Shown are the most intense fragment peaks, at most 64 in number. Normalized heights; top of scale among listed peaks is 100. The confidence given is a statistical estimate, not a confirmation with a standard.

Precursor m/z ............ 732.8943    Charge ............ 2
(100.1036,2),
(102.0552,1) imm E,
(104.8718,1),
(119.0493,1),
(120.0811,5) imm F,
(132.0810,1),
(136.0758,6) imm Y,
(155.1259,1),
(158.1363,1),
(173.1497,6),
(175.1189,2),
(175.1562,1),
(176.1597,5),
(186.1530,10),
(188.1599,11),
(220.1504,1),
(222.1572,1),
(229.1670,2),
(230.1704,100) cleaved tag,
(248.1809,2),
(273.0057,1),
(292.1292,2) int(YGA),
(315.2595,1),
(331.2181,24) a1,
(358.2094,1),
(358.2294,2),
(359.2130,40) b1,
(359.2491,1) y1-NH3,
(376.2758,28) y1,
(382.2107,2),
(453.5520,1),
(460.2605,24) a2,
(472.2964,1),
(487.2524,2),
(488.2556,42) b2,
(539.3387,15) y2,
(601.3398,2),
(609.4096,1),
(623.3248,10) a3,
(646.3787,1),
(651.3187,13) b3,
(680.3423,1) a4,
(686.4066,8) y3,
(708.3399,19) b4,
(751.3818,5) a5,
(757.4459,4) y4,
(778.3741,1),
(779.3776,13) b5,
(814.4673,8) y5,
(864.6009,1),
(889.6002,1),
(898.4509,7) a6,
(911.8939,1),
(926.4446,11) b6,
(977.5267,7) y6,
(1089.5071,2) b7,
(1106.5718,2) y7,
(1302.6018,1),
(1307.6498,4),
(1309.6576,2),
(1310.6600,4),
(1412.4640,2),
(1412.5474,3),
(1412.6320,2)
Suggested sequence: [TMT6plex]-EEYGAFYK[TMT6plex] 0.99
Matched intensity: 81%
Backbone bonds with an ion: 7 of 7
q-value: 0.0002
Order not fixed by the main ion series: none

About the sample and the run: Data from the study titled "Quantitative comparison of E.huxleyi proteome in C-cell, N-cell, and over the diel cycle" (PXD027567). The sample analysed here came from Emiliania huxleyi. Peptides were produced with trypsin as the protease. Fragmentation: HCD; instrument: Q Exactive HF.